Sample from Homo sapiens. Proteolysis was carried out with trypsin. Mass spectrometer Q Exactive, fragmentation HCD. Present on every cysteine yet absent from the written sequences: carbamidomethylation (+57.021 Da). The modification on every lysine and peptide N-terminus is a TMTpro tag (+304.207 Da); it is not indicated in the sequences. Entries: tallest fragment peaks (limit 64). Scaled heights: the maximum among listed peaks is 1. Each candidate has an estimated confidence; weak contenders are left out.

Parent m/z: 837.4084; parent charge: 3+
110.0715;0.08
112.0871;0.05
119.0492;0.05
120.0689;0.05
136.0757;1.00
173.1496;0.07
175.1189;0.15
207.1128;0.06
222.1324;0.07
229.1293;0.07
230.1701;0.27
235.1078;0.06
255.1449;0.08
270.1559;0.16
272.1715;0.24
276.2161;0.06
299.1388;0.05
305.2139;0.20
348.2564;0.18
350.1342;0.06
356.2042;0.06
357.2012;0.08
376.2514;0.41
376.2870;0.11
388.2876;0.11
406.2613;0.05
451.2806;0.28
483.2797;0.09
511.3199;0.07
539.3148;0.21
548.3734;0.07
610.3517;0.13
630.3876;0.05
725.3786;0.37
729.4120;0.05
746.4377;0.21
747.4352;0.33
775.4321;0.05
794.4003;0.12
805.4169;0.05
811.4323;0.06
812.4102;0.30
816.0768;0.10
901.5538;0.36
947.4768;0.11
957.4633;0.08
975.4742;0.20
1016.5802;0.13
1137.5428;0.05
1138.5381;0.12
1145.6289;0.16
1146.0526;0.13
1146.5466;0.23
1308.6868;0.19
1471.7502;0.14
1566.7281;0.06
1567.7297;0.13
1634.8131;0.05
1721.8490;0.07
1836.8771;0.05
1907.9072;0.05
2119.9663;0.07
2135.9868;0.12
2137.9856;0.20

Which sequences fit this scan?
1) AYADSYYYEDGGM(+15.99)KPR (99%)

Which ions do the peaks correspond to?
Imm-R-NH3 (112.0871), Imm-Y (136.0757), y1 (175.1189), int(YA-CO) (207.1128), int(YA) (235.1078), y2-NH3 (255.1449), y2 (272.1715), intact tag (305.2139), a1 (348.2564), int(YAD) (350.1342), b1 (376.2514), y6-CH4SO++ (451.2806), y6++ (483.2797), a2 (511.3199), b2 (539.3148), b3 (610.3517), b4 (725.3786), b5-H2O (794.4003), b5 (812.4102), prec-CH4SO+++ (816.0768), y6-CH4SO (901.5538), a6 (947.4768), b6-H2O (957.4633), b6 (975.4742), y7-CH4SO (1016.5802), b7 (1138.5381), y8-CH4SO (1145.6289), y9-CH4SO (1308.6868), y10-CH4SO (1471.7502), y11-CH4SO (1634.8131), y12-CH4SO (1721.8490), y13-CH4SO (1836.8771), y14-CH4SO (1907.9072)